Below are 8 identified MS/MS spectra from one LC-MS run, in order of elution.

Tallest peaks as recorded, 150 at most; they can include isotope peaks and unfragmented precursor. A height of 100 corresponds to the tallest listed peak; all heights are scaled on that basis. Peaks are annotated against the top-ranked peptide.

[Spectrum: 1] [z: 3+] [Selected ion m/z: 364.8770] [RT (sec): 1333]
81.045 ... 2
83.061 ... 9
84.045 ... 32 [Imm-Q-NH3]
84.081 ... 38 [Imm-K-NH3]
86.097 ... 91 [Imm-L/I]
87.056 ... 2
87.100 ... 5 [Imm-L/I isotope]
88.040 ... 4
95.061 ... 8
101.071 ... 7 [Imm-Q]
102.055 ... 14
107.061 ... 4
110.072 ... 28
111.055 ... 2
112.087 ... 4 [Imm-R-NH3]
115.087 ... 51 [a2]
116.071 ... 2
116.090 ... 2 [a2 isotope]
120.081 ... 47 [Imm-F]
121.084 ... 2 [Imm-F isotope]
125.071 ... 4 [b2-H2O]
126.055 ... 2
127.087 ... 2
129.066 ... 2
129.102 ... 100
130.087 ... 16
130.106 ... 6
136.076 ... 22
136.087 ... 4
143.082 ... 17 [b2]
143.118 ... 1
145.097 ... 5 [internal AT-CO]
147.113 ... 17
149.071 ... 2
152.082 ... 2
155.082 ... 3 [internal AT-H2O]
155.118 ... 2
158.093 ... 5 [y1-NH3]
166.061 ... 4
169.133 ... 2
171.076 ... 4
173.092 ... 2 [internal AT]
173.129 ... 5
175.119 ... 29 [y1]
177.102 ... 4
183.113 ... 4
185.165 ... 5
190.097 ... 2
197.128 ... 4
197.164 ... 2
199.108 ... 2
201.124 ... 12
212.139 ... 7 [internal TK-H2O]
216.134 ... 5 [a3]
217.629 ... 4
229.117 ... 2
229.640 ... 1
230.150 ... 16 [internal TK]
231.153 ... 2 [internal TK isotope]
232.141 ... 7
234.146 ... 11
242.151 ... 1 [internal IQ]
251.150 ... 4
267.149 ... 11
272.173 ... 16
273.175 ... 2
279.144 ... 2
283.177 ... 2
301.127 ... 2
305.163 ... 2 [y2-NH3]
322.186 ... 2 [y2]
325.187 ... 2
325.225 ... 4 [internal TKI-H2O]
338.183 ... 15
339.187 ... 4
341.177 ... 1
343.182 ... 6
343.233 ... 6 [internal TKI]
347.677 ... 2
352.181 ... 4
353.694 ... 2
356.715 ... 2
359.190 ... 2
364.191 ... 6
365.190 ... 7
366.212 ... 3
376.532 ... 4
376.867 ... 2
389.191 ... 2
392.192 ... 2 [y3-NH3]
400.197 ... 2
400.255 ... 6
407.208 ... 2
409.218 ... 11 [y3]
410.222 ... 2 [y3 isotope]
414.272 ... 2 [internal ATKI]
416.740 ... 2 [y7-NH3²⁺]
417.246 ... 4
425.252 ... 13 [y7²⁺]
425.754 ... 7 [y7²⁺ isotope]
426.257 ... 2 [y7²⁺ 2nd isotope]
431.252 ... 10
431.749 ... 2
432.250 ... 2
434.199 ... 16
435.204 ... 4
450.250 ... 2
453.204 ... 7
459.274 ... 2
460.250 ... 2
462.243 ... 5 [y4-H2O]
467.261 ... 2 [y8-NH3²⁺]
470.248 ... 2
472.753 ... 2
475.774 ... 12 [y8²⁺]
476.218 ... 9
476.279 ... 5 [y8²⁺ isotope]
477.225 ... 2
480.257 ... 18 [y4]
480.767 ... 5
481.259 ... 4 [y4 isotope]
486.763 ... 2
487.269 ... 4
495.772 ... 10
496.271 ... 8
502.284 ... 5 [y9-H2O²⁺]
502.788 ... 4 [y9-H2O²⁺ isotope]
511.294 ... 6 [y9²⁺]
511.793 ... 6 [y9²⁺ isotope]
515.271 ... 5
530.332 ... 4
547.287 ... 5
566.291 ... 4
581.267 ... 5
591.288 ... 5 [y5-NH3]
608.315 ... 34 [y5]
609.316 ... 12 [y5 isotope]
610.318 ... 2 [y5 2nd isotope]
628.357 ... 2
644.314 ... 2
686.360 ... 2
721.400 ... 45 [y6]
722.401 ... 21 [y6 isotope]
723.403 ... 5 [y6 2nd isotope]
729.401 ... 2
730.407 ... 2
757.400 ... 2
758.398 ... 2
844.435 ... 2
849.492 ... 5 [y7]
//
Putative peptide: AATKIQASFR
Probability: 0.99
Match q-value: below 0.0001

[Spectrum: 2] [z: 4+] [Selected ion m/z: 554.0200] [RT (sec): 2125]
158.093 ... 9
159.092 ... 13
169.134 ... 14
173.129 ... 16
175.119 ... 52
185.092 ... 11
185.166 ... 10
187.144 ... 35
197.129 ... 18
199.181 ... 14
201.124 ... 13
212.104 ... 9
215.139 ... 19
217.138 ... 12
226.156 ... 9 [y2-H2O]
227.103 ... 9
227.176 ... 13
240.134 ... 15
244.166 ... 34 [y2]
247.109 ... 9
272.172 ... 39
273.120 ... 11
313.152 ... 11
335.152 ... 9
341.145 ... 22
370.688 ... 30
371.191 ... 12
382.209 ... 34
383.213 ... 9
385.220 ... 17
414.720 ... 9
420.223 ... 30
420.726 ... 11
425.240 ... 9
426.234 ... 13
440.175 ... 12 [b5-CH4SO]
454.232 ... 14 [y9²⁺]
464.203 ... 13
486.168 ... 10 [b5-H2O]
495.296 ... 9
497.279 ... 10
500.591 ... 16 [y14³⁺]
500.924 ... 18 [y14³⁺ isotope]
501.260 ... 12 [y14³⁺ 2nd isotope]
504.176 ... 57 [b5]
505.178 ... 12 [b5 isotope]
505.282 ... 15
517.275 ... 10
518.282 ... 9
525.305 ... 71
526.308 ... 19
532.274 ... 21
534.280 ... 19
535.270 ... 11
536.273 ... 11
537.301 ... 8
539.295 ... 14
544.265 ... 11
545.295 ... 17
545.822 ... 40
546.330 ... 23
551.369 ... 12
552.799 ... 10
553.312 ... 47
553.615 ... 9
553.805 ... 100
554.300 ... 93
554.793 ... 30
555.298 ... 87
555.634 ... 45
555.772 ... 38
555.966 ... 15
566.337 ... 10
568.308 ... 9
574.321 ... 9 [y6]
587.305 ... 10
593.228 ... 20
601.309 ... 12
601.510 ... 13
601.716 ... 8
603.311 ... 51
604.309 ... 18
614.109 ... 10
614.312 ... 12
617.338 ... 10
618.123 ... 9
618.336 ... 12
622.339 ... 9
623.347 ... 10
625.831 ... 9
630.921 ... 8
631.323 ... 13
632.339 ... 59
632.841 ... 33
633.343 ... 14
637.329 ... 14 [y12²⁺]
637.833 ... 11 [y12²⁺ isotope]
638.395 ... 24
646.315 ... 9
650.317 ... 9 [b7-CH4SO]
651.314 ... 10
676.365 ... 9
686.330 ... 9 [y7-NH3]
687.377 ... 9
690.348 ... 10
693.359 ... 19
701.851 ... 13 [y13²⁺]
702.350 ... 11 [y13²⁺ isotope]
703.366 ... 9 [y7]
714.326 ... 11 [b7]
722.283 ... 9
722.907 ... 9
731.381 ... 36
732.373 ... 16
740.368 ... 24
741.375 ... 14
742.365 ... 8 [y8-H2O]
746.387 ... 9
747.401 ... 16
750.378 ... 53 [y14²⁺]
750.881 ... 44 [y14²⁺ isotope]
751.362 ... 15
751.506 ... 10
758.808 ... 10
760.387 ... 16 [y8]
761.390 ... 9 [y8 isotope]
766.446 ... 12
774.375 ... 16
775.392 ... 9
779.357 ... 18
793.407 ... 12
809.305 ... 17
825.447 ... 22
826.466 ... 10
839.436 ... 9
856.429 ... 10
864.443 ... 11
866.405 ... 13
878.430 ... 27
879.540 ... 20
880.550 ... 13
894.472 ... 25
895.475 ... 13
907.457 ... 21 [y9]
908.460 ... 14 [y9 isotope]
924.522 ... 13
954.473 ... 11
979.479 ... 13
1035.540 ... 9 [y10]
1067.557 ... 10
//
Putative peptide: M[+15.9949]PDSGPLPETHKFGEGVSSPK
Probability: 0.99
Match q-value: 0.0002
Protein match: Neurosecretory protein VGF (VGF, O15240)

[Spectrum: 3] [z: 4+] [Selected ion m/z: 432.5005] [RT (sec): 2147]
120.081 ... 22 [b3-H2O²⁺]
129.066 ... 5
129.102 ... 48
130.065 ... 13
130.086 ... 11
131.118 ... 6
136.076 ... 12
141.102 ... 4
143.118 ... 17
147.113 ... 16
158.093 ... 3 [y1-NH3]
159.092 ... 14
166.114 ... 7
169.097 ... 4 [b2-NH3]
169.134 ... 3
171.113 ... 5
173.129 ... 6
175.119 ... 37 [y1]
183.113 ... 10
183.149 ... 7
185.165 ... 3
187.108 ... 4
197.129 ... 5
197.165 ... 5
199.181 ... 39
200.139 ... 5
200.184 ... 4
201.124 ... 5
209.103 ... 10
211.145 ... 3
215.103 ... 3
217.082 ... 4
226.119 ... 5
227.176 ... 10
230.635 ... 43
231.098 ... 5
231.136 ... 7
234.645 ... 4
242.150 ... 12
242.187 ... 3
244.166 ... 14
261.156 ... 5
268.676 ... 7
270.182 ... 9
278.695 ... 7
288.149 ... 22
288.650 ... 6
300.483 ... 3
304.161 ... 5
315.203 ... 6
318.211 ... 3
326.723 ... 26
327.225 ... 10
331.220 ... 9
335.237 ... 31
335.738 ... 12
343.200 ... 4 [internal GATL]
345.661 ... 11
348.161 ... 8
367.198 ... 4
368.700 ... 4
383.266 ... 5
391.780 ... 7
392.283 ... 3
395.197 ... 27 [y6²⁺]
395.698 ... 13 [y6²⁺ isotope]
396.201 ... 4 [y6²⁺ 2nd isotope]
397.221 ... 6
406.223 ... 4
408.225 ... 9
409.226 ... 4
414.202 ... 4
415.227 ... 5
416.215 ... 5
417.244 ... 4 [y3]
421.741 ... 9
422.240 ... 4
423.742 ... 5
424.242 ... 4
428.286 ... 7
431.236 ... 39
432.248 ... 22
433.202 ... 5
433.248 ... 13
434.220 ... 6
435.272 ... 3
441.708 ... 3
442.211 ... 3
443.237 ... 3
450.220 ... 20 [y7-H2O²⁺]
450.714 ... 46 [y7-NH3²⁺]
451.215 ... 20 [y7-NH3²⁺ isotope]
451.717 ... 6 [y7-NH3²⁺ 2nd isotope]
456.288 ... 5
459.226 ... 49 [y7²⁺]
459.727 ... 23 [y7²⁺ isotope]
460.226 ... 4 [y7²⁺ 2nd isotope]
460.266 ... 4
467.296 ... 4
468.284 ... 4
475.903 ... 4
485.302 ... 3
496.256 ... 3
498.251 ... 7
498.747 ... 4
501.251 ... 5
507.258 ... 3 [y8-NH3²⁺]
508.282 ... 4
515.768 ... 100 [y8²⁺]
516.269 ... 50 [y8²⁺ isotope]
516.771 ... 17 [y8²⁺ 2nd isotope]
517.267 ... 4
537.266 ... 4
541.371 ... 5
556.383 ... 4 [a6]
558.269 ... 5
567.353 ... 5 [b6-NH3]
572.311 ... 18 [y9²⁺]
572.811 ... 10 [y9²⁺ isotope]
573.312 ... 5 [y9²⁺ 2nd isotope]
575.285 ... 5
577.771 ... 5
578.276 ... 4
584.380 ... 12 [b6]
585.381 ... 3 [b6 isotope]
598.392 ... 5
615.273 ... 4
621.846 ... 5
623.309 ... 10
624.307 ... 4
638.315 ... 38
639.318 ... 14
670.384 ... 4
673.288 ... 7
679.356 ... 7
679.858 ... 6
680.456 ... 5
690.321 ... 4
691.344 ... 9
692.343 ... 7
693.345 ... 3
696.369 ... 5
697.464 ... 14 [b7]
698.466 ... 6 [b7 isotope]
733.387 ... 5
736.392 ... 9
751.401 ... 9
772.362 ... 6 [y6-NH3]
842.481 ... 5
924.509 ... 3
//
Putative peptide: KGATLLLIQDQEELR
Probability: 0.90
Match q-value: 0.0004

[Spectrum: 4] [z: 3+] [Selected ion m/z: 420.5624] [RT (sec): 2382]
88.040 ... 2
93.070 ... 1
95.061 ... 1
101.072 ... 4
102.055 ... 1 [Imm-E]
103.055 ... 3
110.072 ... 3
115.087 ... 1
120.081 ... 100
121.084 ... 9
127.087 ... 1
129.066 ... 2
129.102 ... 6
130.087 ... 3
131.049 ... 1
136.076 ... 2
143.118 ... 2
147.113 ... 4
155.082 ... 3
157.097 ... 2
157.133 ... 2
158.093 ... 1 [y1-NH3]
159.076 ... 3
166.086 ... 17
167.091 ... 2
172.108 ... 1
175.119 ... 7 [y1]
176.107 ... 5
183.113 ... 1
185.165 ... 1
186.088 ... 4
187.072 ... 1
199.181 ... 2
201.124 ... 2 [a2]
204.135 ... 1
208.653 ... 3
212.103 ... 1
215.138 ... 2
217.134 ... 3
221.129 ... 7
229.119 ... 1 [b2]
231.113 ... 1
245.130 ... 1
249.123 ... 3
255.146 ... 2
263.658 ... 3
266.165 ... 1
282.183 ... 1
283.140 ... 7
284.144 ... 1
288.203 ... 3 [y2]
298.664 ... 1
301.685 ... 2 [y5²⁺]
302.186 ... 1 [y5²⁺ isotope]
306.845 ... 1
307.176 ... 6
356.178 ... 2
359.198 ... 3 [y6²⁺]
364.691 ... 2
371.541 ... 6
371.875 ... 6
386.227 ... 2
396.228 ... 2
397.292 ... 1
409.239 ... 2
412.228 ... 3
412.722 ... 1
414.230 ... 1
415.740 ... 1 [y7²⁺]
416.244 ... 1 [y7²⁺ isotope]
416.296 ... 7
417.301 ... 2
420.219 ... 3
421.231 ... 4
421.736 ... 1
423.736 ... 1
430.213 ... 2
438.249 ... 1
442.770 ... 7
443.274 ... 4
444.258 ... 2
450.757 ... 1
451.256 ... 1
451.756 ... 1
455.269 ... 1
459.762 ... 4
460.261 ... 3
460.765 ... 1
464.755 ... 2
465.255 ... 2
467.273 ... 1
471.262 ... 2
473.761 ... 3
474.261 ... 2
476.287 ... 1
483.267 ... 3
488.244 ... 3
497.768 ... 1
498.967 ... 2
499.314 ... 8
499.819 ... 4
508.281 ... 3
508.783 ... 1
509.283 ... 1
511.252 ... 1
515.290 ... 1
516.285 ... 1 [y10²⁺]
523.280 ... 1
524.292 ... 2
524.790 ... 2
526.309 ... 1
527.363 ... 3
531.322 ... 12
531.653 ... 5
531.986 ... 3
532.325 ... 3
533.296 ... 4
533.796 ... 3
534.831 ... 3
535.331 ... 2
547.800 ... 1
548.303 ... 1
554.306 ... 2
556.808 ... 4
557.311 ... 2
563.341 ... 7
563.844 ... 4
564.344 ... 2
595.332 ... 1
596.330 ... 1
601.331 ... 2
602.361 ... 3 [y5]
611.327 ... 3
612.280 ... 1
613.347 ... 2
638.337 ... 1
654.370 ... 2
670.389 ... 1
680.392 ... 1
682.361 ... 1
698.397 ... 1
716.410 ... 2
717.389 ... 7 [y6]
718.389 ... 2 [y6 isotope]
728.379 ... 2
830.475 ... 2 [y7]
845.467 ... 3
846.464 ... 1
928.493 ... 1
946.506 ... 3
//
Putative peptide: VEGGSLDRSALR
Probability: 0.90
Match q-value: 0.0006
Protein match: Parathyroid cell calcium-sensing receptor (Vmn2r22, E9Q7S8)

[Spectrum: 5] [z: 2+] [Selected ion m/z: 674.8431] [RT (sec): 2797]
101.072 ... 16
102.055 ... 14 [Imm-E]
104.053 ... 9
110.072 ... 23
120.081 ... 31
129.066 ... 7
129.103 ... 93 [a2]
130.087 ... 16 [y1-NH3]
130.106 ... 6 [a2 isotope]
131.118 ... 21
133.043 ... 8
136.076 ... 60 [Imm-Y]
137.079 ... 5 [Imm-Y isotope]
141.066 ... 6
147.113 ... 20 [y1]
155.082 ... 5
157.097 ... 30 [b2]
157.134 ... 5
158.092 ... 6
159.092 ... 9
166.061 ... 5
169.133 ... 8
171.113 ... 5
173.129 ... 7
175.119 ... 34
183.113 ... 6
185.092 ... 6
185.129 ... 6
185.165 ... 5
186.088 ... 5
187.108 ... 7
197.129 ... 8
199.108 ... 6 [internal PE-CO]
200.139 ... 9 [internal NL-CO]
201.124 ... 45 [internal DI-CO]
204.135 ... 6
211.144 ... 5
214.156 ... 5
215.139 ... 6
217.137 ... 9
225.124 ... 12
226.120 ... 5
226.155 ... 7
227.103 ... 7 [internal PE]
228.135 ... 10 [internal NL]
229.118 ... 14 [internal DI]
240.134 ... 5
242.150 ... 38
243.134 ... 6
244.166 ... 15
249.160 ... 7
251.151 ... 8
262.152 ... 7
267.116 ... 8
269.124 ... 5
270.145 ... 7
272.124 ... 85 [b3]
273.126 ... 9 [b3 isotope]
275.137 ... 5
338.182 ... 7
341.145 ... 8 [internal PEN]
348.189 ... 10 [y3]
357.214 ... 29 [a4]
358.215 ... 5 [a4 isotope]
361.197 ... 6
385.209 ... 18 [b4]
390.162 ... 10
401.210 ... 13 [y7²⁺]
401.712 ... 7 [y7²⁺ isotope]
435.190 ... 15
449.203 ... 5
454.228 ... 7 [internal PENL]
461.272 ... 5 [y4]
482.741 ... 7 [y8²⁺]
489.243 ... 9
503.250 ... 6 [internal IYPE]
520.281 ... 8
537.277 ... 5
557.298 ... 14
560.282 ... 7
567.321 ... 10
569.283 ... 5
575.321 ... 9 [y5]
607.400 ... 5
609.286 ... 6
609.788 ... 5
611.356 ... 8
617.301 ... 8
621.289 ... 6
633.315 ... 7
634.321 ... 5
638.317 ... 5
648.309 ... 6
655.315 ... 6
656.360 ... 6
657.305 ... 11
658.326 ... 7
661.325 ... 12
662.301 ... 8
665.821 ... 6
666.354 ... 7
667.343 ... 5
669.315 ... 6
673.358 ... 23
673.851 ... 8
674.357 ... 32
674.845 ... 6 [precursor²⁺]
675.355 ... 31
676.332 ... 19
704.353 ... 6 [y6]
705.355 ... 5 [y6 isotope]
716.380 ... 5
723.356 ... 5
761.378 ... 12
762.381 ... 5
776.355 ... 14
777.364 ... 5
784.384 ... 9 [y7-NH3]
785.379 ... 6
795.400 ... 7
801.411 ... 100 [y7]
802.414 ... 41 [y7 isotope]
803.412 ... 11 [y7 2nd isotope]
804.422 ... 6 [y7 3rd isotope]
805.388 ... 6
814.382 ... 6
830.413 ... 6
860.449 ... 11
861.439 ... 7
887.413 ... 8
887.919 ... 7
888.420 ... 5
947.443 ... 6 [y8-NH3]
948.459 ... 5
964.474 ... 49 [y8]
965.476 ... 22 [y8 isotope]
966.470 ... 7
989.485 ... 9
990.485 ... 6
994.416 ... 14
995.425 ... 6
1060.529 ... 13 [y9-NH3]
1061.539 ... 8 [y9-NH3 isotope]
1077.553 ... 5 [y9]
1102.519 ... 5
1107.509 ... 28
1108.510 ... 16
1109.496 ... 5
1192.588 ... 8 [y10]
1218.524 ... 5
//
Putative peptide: GVDIYPENLNSK
Probability: 0.99
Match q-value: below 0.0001
Protein match: Synaptotagmin-4 (SYT4, Q9H2B2)

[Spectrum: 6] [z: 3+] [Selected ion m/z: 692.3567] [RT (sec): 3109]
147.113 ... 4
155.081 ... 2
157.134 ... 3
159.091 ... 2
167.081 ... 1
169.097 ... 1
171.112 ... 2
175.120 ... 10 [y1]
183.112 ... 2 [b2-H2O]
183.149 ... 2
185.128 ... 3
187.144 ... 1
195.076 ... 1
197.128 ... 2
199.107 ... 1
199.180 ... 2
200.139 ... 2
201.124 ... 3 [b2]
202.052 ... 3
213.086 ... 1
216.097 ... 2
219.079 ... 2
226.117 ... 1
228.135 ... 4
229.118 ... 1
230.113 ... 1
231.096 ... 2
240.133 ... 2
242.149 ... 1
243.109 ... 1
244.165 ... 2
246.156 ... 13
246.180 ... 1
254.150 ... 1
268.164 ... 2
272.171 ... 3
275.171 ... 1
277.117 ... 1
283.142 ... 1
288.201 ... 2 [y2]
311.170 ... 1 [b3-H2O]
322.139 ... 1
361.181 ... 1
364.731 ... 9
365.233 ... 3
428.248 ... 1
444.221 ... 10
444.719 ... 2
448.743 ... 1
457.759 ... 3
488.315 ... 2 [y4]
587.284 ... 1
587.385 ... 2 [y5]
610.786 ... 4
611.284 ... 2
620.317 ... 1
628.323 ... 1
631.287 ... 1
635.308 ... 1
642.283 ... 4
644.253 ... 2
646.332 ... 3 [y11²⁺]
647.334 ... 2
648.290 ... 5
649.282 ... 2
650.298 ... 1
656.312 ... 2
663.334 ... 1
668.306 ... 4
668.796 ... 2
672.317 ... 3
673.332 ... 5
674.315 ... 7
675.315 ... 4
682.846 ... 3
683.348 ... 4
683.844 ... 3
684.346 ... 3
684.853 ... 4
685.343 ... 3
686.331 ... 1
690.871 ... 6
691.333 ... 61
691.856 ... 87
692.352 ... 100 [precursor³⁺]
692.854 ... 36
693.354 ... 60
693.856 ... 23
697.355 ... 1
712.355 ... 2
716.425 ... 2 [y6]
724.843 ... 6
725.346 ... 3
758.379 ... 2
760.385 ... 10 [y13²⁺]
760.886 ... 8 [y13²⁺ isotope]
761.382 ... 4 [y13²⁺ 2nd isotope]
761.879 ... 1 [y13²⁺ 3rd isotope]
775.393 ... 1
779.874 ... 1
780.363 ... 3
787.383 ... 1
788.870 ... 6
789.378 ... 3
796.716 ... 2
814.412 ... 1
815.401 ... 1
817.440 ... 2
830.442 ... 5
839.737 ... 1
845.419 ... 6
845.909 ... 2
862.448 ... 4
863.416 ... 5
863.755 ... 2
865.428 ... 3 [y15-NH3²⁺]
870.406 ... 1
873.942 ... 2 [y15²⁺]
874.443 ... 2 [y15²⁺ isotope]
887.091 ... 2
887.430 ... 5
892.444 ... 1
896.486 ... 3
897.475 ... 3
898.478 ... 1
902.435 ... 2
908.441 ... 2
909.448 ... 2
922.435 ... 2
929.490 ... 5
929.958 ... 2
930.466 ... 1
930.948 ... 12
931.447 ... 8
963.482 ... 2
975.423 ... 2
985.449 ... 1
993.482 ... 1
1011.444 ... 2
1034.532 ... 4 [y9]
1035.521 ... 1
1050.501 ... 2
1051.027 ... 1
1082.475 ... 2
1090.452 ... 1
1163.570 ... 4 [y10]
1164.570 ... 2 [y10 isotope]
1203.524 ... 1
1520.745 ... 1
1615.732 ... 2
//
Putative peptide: VTQNLPMKEGC[+57.0215]TEVSLLR
Probability: 0.90
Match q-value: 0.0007

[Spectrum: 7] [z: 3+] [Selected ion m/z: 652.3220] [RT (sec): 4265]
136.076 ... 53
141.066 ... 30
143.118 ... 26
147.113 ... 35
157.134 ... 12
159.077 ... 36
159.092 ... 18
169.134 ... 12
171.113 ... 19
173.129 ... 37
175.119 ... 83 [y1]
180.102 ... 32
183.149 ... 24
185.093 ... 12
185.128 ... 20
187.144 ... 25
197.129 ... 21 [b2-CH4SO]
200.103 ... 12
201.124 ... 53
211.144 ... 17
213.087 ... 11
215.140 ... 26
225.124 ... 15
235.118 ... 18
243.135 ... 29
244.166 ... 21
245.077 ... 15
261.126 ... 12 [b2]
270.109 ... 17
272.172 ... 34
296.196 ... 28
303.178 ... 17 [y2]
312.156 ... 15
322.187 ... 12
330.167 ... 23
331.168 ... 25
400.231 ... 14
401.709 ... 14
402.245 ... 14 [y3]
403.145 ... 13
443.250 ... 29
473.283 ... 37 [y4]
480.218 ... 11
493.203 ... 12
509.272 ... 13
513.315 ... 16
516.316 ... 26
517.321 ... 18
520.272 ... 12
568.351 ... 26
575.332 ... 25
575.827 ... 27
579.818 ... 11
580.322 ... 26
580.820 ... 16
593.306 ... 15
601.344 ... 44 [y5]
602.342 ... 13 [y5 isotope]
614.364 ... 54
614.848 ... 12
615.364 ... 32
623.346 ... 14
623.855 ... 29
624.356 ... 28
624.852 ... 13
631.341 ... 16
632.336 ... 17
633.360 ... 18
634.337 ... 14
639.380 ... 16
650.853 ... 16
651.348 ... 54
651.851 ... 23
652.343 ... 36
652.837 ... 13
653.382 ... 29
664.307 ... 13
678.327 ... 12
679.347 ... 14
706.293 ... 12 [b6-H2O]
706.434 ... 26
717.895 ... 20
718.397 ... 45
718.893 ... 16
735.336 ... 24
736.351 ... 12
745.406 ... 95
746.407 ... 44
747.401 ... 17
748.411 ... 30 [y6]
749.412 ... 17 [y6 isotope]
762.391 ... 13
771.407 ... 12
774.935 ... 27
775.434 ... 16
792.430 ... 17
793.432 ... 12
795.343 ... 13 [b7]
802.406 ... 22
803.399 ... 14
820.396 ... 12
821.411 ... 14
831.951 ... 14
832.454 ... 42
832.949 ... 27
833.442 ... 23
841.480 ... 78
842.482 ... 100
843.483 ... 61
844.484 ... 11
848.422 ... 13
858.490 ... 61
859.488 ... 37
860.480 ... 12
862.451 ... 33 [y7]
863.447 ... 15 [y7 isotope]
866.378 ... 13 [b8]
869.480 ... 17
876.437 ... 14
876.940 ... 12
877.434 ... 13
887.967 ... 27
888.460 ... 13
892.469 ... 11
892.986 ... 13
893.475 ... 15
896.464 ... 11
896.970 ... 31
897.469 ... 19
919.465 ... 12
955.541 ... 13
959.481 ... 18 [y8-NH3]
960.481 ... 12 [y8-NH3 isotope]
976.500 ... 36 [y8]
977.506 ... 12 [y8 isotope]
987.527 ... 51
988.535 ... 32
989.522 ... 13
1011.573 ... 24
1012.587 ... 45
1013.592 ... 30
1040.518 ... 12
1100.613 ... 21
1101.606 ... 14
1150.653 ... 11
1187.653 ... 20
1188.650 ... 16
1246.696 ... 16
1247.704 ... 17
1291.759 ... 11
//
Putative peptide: LM[+15.9949]NDFSAALNNFQAVQR
Probability: 0.90
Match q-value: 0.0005
Protein match: Syntaxin-12 (STX12, Q86Y82)

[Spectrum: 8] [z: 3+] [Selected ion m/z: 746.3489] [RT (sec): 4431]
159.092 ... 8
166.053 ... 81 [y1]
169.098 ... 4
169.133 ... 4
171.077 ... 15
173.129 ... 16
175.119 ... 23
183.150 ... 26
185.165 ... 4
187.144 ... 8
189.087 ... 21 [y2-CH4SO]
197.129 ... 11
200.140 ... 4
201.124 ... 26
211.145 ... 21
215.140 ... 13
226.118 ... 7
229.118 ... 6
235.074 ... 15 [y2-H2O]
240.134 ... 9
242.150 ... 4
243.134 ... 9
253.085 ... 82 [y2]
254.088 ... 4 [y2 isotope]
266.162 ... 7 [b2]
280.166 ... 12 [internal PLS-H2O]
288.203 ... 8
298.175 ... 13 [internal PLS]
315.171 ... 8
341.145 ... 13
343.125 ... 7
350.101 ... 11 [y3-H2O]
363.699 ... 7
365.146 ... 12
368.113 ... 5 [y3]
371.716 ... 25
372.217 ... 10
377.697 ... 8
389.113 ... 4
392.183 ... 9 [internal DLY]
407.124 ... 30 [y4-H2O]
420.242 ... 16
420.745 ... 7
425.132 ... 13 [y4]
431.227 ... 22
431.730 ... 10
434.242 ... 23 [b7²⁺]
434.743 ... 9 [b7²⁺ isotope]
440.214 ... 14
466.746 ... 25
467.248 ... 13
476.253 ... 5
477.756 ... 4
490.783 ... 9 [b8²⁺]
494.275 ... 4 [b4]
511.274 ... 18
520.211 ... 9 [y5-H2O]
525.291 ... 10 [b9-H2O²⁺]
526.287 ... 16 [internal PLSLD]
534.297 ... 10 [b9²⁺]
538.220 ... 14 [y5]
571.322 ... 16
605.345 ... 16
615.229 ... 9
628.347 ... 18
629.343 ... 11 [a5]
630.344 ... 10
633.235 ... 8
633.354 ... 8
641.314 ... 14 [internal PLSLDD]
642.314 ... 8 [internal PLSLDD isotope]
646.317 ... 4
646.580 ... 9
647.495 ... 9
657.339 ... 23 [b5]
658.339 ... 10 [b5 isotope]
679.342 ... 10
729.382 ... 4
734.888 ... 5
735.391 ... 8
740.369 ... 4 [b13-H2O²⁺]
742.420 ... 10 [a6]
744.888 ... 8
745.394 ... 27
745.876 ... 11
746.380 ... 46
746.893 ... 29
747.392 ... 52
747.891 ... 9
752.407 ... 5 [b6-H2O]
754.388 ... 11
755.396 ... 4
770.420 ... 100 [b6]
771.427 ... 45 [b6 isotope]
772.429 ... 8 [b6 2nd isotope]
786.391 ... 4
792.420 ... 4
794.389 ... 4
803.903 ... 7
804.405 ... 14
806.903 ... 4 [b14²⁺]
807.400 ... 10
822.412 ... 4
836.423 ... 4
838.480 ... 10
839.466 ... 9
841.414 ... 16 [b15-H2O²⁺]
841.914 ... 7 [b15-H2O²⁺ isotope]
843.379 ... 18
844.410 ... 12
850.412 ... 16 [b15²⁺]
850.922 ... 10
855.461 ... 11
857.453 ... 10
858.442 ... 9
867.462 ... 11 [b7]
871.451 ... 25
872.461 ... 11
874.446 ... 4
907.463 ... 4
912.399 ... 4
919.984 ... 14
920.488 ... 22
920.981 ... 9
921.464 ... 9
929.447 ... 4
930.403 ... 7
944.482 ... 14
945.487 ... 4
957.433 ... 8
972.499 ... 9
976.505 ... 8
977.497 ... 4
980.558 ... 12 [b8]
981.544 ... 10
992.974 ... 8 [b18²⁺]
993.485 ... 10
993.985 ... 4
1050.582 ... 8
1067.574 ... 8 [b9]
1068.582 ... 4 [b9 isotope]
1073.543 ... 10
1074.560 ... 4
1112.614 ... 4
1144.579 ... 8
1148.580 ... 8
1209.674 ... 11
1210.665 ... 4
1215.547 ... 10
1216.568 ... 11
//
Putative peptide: HKDLYLPLSLDDSDSLGDSM[+15.9949]
Probability: 0.99
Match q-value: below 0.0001

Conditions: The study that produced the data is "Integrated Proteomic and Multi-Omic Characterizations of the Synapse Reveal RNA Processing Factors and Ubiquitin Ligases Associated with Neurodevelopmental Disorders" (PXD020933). Species listed for the study: Homo sapiens and Mus musculus. Sample details: strain: hiPSC-derived induced neurons; material: induced neurons; time: 3 weeks; extract: postsynaptic density fraction. Enzyme used for proteolysis: trypsin. Run on Q Exactive, fragmented with HCD.